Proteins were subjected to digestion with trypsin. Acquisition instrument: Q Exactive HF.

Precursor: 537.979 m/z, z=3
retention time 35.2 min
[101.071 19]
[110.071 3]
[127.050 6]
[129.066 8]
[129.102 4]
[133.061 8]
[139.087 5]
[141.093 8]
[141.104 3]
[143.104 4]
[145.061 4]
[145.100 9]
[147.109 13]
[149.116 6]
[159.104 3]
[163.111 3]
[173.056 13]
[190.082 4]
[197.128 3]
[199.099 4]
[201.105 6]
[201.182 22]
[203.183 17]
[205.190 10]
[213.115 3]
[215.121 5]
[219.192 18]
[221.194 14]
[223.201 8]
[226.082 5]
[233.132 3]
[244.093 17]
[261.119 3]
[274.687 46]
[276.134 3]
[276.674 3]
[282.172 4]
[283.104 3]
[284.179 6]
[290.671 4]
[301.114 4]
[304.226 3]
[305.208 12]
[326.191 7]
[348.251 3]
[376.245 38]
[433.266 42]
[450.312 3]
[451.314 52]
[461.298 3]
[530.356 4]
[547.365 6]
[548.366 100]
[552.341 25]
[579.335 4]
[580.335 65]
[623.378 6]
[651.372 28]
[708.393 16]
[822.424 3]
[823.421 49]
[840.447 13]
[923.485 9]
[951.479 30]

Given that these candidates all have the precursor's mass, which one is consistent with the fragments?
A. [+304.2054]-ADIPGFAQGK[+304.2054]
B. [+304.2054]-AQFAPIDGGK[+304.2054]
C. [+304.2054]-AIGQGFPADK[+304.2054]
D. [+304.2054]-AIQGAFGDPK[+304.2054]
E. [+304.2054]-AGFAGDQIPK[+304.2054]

E

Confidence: firm, 99%
Peaks accounted for: immonium Q (101.071), internal AG (129.066), internal GD-CO (145.061), internal GD (173.056), internal DQ (244.093), y(2)++ (274.687), internal GFA (276.134), internal GDQ (301.114), cleaved tag (305.208), a(1) (348.251), b(1) (376.245), b(2) (433.266), y(1) (451.314), y(2)-H2O (530.356), y(2) (548.366), a(3) (552.341), b(3) (580.335), a(4) (623.378), b(4) (651.372), b(5) (708.393), b(6) (823.421), a(7) (923.485), b(7) (951.479)